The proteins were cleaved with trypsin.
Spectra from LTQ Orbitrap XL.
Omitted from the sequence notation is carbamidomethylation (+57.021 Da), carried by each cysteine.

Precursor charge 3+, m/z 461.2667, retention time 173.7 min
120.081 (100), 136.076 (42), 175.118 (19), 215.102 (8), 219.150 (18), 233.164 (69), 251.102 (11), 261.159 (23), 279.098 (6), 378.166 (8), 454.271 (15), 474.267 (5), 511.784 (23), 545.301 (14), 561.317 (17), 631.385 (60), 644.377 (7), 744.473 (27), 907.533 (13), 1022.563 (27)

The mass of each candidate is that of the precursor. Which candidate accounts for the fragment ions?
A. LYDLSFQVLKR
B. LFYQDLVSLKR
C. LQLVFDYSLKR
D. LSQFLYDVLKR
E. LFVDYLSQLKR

E
Series b and y, matched ions: 1 for A, 3 for B, 1 for C, 1 for D and 9 for E.

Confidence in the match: 99%
Fragment assignments: immonium F 120.081 | a2 233.164 | y5 631.385 | immonium Y 136.076 | y6 744.473 | y8 1022.563 | y8²⁺ 511.784 | b2 261.159 | y1 175.118 | y9²⁺ 561.317 | y7²⁺ 454.271 | y7 907.533 | internal DY-CO 251.102 | internal VDY 378.166 | internal VD 215.102 | internal DY 279.098